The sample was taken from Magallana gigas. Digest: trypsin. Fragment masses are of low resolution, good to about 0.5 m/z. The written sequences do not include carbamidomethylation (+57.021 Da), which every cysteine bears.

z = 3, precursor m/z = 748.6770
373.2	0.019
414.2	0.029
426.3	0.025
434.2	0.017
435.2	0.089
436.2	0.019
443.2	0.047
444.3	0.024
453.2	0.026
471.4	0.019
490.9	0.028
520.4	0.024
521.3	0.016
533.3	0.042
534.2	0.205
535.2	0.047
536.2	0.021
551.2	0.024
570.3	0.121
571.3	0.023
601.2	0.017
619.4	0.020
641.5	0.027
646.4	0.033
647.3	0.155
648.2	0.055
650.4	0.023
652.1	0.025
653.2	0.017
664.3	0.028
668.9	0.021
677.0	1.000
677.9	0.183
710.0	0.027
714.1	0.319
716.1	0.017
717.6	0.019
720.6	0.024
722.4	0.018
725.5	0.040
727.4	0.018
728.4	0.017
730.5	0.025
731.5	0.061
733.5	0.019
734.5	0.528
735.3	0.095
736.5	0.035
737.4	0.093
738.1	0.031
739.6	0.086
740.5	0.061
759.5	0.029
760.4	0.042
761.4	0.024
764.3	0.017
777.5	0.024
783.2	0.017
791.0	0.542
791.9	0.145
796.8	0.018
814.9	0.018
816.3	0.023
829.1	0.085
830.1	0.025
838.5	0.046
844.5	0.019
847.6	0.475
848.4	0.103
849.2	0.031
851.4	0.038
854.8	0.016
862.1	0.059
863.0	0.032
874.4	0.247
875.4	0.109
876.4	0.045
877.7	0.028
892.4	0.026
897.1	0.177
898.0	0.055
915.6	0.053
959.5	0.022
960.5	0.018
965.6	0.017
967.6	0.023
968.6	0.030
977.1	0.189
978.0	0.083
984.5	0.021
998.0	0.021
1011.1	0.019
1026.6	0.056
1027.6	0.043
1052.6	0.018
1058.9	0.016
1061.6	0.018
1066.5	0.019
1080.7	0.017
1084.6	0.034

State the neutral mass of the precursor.
Evaluating 3 × (m/z − 1.00728) gives 2243.009 Da.

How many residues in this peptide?
19 amino acid residues.

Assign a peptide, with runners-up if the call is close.
QYCVILDPCDESGHPQLGR
Match confidence: secure, 99%

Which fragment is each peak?
435.2  b(3)-NH3+
436.2  b(3)-NH3+ isotope
533.3  b(4)-H2O+
534.2  b(4)-NH3+
535.2  b(4)-NH3+ isotope
551.2  b(4)+
570.3  y(5)+
571.3  y(5)+ isotope
647.3  b(5)-NH3+
648.2  b(5)-NH3+ isotope
664.3  b(5)+
677.0  y(12)++
734.5  y(13)++
777.5  b(6)+
791.0  y(14)++
829.1  b(14)-H2O++
847.6  y(15)++
851.4  y(8)+
874.4  b(7)-H2O+
892.4  b(7)+
897.1  y(16)++
977.1  y(17)++

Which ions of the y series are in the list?
y5, y8, y12, y13, y14, y15, y16 and y17.

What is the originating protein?
Major vault protein (CGI_10024475, K1QQR1), residues 282 to 300.

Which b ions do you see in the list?
b4, b5, b6 and b7.